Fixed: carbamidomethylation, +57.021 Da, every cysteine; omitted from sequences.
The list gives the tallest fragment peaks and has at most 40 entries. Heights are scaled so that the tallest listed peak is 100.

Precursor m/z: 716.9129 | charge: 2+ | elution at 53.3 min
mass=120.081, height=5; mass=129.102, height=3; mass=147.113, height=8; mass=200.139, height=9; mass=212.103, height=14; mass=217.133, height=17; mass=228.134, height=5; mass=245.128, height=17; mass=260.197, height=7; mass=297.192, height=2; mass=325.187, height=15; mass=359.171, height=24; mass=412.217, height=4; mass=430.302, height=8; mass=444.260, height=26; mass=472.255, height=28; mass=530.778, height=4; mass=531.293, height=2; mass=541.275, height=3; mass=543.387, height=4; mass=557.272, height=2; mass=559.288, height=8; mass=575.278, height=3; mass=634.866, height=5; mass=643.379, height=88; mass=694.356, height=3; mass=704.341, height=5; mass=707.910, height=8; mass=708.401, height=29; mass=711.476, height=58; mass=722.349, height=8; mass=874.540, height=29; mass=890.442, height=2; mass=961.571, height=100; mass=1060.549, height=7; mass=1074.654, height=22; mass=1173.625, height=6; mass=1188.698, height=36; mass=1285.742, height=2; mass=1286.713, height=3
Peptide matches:
1) FPNISYPALGLLK (confidence 99%)
Chemical formula: C70H109N15O17
Calculated monoisotopic mass: 1431.8126 Da
Precursor error: -0.9 ppm
Share of listed intensity explained: 99%
Bond coverage: 11 of 12
Measured neutral mass: 1431.811 Da
Residues the ladder does not order: P7-A8
Matched peaks: {"y9": 961.571, "y12^2": 643.379, "y7": 711.476, "y11": 1188.698, "y8": 874.540, "p-NH3^2": 708.401, "b4": 472.255, "a4": 444.260, "b3": 359.171, "y10": 1074.654, "b2": 245.128, "a2": 217.133, "internal PNI": 325.187, "internal PN": 212.103, "internal NI-CO": 200.139, "b5": 559.288, "p-H2O^2": 707.910, "y4": 430.302, "b6": 722.349, "y1": 147.113, "y2": 260.197, "b10": 1060.549, "b11": 1173.625, "y12-NH3^2": 634.866, "b6-H2O": 704.341, "internal NI": 228.134, "Imm-F": 120.081, "y5": 543.387, "internal PNIS": 412.217, "b12": 1286.713, "y1-H2O": 129.102, "b5-H2O": 541.275, "a6": 694.356, "internal PNISY": 575.278, "a5": 531.293, "b8": 890.442, "y12": 1285.742}

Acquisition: Recorded for this sample: run type: standard. Peptide fragmentation: HCD. Source: synthetic peptides.